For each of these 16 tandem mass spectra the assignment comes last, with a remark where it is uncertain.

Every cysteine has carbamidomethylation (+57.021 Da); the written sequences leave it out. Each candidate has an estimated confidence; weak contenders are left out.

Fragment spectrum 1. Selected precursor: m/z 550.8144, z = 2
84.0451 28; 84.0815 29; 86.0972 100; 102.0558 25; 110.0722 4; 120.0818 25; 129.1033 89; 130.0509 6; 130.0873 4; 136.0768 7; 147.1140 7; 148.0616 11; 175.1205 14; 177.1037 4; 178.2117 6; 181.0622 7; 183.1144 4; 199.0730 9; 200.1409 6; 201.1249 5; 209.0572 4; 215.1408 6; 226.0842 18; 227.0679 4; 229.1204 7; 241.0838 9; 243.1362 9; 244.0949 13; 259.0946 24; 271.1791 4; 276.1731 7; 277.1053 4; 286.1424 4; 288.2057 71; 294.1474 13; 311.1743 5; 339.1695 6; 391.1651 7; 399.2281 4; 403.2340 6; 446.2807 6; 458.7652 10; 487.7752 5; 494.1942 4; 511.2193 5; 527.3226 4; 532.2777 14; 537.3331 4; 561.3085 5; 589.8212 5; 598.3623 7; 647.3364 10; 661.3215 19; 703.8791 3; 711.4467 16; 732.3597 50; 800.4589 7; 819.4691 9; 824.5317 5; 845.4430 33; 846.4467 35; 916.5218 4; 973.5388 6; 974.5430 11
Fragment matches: 147.1140 y1; 446.2807 y4; 711.4467 y6; 243.1362 b2; 129.1033 y1-H2O; 130.0873 y1-NH3; 215.1408 y4-NH3++; 84.0815 imm(K-NH3); 86.0972 imm(L/I); 110.0722 imm(H)
Interpretation: KNM(ox)HKLVSK (almost certain)
Precursor mass error: -2.7 ppm

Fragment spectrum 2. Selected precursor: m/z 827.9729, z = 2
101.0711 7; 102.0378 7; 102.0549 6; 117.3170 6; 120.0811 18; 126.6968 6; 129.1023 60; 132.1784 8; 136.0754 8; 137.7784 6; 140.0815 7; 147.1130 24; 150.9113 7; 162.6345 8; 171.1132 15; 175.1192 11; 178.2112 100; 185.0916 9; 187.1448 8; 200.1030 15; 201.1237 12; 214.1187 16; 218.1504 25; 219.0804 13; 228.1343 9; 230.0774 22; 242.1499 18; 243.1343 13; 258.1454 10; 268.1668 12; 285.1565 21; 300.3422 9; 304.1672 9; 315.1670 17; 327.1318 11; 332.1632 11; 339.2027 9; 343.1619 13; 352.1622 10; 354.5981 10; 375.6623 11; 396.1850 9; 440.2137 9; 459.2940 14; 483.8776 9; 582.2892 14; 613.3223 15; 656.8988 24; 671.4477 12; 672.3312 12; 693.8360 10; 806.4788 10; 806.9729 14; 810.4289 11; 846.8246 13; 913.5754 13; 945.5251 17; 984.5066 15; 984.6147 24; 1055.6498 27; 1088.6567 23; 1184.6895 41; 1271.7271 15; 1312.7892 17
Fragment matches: 147.1130 y1; 218.1504 y2; 459.2940 y4; 671.4477 y6; 913.5754 y8; 984.6147 y9; 1055.6498 y10; 1184.6895 y11; 1312.7892 y12; 656.8988 y12++; 129.1023 y1-H2O; 201.1237 y2-NH3; 101.0711 imm(Q); 102.0549 imm(E)
Interpretation: (ac)-ADIKEAAELVLQIAK picked at isotope +1 (almost certain)

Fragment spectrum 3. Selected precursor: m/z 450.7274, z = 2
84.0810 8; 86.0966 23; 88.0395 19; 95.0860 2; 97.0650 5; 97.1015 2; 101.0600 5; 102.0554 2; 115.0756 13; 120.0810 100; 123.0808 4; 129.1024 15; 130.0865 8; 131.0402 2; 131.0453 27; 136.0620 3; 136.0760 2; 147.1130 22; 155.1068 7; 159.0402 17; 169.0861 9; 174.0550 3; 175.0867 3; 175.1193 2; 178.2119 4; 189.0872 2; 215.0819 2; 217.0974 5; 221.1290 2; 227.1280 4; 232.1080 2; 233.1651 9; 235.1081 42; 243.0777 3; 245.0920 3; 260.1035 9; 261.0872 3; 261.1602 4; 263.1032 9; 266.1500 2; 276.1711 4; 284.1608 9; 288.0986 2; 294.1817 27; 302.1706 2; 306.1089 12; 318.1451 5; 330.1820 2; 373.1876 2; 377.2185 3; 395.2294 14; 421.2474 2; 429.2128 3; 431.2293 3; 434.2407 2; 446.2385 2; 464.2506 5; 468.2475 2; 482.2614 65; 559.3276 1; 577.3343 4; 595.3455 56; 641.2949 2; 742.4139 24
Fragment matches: 147.1130 y1; 294.1817 y2; 395.2294 y3; 482.2614 y4; 595.3455 y5; 742.4139 y6; 129.1024 y1-H2O; 130.0865 y1-NH3; 276.1711 y2-H2O; 377.2185 y3-H2O; 464.2506 y4-H2O; 577.3343 y5-H2O; 189.0872 int(ST); 233.1651 int(FL-CO); 261.1602 int(FL); 284.1608 int(LST-H2O); 302.1706 int(LST); 84.0810 imm(K-NH3); 86.0966 imm(L/I); 88.0395 imm(D); 120.0810 imm(F)
Interpretation: (ac)-DFLSTFK picked at isotope +1 (highly likely)

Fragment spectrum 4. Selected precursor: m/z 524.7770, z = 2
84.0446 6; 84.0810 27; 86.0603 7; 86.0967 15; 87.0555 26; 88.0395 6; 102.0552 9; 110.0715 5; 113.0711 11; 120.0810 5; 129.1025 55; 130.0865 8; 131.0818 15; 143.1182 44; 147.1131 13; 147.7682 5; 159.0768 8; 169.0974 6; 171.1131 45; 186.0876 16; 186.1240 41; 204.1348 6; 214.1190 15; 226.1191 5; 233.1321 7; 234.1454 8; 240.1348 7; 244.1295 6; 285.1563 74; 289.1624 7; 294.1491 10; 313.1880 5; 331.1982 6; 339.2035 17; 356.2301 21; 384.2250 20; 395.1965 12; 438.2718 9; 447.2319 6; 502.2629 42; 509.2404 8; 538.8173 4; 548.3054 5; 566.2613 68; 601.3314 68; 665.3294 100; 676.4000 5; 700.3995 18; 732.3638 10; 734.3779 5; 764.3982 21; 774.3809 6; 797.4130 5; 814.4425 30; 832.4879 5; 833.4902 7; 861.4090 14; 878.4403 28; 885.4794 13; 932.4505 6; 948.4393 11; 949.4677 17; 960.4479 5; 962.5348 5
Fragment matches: 147.1131 y1; 294.1491 y2; 395.1965 y3; 509.2404 y4; 566.2613 y5; 665.3294 y6; 764.3982 y7; 878.4403 y8; 171.1131 b2; 285.1563 b3; 384.2250 b4; 129.1025 y1-H2O; 130.0865 y1-NH3; 331.1982 y3-CH4SO; 502.2629 y5-CH4SO; 601.3314 y6-CH4SO; 700.3995 y7-CH4SO; 814.4425 y8-CH4SO; 861.4090 y8-NH3; 885.4794 y9-CH4SO; 932.4505 y9-NH3; 143.1182 a2; 356.2301 a4; 186.0876 int(AN); 186.1240 int(NV-CO); 214.1190 int(NV); 313.1880 int(NVV); 84.0810 imm(K-NH3); 87.0555 imm(N)
Interpretation: VANVVGNTM(ox)K (almost certain)
Precursor mass error: +1.1 ppm

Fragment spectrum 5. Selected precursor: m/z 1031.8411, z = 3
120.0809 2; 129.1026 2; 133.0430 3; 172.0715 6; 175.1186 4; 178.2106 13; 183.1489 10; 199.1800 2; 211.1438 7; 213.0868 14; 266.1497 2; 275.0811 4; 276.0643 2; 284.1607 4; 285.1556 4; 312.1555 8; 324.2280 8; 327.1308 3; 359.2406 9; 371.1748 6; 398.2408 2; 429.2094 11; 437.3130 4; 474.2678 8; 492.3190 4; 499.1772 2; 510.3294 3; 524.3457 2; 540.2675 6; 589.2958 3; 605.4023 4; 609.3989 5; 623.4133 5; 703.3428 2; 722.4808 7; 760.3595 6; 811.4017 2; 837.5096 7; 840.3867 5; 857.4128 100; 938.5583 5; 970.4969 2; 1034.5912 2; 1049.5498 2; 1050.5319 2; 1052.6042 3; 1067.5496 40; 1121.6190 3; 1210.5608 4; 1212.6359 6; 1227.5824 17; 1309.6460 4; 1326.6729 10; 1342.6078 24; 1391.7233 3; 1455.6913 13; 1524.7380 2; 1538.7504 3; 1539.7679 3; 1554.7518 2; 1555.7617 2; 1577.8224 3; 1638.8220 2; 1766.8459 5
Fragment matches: 175.1186 y1; 359.2406 y3; 474.2678 y4; 589.2958 y5; 703.3428 y6; 760.3595 y7; 857.4128 y8; 429.2094 y8++; 970.4969 y9; 1067.5496 y10; 1227.5824 y11; 1342.6078 y12; 1455.6913 y13; 1554.7518 y14; 1766.8459 y16; 211.1438 b2; 324.2280 b3; 437.3130 b4; 524.3457 b5; 623.4133 b6; 722.4808 b7; 837.5096 b8; 938.5583 b9; 1052.6042 b10; 1212.6359 b11; 1326.6729 b12; 1538.7504 b14; 840.3867 y8-NH3; 1050.5319 y10-NH3; 1210.5608 y11-NH3; 605.4023 b6-H2O; 1034.5912 b10-H2O; 1309.6460 b12-NH3; 183.1489 a2; 172.0715 int(GN); 213.0868 int(PD); 275.0811 int(NC); 276.0643 int(DC); 312.1555 int(PDV); 327.1308 int(NPD); 371.1748 int(CPI); 499.1772 int(PGNDD); 510.3294 int(PIISV); 540.2675 int(PDVID); 609.3989 int(PIISVV); 133.0430 imm(C(cam)); 1539.7679 b14 13C; 1555.7617 y14 13C
Interpretation: IPIISVVDTNCNPDVIDCPIPGNDDAIR picked at isotope +1 (almost certain)

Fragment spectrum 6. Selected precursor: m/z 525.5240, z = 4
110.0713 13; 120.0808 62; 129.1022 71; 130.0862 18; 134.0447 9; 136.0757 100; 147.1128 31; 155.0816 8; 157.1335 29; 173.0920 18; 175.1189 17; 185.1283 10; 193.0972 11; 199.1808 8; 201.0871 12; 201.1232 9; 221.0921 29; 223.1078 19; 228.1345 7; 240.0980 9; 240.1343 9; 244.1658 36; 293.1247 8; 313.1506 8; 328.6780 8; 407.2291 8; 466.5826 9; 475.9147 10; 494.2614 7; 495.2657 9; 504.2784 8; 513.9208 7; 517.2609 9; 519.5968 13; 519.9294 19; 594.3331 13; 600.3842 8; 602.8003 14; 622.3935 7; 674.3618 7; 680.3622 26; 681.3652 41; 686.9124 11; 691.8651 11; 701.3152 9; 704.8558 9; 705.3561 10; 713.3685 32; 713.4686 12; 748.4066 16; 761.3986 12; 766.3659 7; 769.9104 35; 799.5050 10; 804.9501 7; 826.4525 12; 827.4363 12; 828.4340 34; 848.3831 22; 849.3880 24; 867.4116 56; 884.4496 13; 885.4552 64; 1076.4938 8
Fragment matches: nothing assigned
Interpretation: no confident match

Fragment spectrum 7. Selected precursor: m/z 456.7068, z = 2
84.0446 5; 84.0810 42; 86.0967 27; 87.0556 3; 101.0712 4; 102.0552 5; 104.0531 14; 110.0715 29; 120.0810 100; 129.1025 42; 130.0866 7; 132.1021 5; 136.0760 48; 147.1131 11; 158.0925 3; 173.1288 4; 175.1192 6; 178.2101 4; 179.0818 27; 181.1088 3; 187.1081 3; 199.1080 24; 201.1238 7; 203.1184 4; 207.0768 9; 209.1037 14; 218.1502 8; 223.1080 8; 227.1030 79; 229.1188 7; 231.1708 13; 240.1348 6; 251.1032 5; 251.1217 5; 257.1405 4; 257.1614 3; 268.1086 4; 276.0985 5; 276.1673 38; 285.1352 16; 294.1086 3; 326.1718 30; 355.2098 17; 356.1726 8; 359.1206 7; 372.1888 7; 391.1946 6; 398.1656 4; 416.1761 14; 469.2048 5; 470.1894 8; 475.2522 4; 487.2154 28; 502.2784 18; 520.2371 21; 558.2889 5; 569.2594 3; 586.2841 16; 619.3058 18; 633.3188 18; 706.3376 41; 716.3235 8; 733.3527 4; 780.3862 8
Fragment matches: 175.1192 y1; 276.1673 y2; 391.1946 y3; 520.2371 y4; 619.3058 y5; 706.3376 y6; 158.0925 y1-NH3; 84.0446 imm(E-H2O); 102.0552 imm(E); 136.0760 imm(Y)
Interpretation: (ac)-YSVEDTR picked at isotope +1 (highly likely)

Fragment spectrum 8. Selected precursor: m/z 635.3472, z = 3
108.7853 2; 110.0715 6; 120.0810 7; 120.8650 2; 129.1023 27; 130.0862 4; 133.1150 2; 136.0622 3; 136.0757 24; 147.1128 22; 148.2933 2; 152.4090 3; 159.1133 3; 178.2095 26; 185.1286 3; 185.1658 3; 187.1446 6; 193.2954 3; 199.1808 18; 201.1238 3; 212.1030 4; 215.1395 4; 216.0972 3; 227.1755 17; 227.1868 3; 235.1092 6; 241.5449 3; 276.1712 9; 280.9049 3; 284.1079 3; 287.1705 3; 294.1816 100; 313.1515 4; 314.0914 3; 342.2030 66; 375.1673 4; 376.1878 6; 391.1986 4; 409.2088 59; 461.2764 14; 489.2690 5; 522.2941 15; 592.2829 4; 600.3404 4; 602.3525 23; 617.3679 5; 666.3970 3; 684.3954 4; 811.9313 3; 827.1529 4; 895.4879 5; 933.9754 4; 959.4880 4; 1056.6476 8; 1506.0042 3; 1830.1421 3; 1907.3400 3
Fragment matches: nothing assigned
Interpretation: no reliable match

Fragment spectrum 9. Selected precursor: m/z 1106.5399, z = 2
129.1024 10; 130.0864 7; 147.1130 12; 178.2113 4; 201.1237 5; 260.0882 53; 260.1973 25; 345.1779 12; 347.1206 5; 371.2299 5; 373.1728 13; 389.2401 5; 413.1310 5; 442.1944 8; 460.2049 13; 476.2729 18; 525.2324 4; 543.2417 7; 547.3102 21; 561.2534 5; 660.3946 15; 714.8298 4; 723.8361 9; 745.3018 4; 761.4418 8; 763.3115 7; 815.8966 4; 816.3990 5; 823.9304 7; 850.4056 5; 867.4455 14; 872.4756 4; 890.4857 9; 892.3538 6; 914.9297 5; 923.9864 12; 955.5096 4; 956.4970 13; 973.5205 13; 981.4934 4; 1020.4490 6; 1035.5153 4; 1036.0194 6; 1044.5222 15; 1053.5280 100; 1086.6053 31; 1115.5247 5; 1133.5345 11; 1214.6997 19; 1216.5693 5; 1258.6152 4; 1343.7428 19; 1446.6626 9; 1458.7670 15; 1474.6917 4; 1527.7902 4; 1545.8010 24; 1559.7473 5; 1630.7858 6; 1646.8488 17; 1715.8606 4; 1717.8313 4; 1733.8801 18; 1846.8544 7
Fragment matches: nothing assigned
Interpretation: unidentified

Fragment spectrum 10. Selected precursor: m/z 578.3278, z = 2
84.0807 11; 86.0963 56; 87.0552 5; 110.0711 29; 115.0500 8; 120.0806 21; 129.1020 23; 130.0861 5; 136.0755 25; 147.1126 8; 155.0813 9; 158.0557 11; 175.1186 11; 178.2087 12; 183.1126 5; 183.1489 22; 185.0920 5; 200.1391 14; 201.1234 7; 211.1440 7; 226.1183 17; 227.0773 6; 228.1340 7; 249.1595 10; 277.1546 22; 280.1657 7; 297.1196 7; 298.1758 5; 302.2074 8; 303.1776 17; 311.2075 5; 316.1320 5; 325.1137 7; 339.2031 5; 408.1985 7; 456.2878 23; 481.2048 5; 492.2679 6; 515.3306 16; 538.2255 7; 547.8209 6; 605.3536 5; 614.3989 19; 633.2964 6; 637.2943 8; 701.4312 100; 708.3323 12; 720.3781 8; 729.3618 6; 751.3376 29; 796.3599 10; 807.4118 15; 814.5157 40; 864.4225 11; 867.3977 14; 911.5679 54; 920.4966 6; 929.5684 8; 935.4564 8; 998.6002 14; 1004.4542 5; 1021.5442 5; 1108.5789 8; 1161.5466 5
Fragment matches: 175.1186 y1; 515.3306 y4; 614.3989 y5; 701.4312 y6; 814.5157 y7; 911.5679 y8; 456.2878 y8++; 998.6002 y9; 280.1657 int(SPI-H2O); 298.1758 int(SPI); 86.0963 imm(L/I); 87.0552 imm(N)
Interpretation: (ac)-NSPISVNLIR picked at isotope +1 (more likely than not) / (ac)-N(deam)SPISVNLIR (less likely)

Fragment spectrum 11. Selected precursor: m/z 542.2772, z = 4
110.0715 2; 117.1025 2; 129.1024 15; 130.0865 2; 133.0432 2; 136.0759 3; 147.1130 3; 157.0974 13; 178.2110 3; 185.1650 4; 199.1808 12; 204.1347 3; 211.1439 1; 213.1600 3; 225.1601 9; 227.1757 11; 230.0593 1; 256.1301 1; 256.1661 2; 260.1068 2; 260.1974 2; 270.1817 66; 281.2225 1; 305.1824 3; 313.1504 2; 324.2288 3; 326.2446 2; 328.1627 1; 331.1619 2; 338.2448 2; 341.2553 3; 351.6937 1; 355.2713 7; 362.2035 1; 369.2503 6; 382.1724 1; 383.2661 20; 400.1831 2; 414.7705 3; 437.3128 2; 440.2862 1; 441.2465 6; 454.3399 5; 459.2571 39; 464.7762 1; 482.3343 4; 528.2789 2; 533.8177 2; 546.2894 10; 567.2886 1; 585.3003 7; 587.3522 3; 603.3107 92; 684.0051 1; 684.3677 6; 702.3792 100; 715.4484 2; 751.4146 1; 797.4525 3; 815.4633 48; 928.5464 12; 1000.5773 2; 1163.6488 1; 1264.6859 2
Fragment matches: nothing assigned
Interpretation: unassigned

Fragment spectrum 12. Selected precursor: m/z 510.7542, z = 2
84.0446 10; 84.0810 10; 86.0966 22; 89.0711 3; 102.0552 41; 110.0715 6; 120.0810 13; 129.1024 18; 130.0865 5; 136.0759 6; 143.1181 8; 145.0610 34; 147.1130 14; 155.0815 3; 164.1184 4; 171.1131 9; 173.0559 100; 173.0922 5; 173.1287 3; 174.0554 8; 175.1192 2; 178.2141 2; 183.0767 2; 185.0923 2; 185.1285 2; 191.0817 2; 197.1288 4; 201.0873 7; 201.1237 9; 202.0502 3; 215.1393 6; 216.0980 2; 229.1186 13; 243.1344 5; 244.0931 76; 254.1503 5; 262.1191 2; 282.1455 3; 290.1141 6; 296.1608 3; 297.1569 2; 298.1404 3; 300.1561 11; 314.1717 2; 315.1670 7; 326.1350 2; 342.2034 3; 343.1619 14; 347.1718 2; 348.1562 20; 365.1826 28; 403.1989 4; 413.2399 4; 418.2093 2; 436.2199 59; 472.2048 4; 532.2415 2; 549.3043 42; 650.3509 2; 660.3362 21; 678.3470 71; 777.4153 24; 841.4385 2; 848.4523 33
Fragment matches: nothing assigned
Interpretation: unknown

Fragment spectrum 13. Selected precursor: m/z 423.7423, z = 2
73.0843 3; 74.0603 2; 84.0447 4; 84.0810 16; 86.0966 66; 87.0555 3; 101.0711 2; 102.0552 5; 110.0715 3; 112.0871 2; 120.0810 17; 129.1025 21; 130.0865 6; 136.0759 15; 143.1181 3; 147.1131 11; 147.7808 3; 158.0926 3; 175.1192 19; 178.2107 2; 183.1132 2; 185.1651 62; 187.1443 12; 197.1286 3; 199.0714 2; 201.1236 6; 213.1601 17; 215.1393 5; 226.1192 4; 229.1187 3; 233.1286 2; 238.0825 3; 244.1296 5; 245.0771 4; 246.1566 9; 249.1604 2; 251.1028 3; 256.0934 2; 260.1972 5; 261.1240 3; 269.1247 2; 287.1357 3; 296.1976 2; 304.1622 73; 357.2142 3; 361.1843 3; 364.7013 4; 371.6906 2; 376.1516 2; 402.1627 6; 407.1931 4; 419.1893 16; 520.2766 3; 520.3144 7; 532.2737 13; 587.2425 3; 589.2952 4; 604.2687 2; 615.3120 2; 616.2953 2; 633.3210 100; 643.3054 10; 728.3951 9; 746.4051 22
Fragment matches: 175.1192 y1; 304.1622 y2; 419.1893 y3; 532.2737 y4; 201.1236 b2; 158.0926 y1-NH3; 287.1357 y2-NH3; 402.1627 y3-NH3; 183.1132 b2-H2O; 296.1976 b3-H2O; 84.0447 imm(E-H2O); 86.0966 imm(L/I); 102.0552 imm(E); 112.0871 imm(R-NH3)
Interpretation: ISLLN(deam)ER picked at isotope +1 (almost certain)

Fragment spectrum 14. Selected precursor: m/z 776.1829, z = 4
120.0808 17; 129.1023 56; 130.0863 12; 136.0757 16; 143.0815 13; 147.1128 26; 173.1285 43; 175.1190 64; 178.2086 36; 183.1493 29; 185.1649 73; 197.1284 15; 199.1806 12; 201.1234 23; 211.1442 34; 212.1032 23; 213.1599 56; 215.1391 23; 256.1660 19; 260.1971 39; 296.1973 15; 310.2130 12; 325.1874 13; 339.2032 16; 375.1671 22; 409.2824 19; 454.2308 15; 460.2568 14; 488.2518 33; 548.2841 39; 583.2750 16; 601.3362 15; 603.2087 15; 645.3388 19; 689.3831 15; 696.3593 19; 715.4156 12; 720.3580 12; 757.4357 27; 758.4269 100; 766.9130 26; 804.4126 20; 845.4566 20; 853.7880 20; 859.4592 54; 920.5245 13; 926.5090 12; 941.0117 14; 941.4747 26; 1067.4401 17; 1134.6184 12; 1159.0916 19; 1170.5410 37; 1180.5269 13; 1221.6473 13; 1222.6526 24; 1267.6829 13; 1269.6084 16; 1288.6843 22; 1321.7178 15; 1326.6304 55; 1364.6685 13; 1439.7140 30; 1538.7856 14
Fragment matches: nothing assigned
Interpretation: no peptide assigned

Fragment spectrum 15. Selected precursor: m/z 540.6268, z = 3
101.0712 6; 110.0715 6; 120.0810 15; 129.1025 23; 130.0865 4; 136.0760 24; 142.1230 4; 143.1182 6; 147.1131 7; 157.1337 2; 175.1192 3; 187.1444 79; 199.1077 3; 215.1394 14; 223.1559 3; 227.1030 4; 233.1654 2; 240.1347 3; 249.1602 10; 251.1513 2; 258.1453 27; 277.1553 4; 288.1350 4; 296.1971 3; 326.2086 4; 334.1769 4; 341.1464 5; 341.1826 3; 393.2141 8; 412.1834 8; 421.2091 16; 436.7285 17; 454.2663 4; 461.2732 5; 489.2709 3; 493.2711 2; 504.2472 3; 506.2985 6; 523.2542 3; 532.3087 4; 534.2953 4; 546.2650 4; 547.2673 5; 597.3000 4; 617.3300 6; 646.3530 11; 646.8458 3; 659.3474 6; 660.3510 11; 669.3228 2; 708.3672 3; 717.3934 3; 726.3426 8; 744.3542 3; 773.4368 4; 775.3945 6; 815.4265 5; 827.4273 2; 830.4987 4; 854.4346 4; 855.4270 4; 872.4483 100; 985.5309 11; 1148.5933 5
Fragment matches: nothing assigned
Interpretation: no peptide assigned

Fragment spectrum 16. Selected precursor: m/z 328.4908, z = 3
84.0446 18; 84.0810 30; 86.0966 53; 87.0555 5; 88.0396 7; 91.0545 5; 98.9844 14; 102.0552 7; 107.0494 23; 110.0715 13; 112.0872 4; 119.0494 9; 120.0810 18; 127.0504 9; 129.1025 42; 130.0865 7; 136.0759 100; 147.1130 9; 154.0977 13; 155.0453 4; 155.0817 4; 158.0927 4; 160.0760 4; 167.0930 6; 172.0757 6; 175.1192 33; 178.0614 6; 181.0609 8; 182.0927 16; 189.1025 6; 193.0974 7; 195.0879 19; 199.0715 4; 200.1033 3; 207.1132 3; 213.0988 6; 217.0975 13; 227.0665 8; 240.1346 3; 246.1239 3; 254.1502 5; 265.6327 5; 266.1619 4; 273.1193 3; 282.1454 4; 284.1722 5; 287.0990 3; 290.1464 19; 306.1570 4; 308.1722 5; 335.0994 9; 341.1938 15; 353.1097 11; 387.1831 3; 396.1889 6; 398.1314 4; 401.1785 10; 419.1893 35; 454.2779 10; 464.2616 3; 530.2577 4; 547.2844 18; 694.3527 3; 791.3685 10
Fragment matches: 175.1192 y1; 290.1464 y2; 419.1893 b3; 547.2844 b4; 158.0927 y1-NH3; 273.1193 y2-NH3; 401.1785 b3-H2O; 530.2577 b4-NH3; 265.6327 b4-NH3++; 791.3685 b6-H2O; 396.1889 b6-H2O++; 84.0810 imm(K-NH3); 87.0555 imm(N); 88.0396 imm(D); 112.0872 imm(R-NH3); 136.0759 imm(Y)
Interpretation: (ac)-YVNKM(ox)DR (almost certain)
Precursor mass error: -3.7 ppm

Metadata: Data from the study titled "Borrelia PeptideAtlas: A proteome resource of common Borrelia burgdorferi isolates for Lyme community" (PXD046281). Sample: Borreliella burgdorferi. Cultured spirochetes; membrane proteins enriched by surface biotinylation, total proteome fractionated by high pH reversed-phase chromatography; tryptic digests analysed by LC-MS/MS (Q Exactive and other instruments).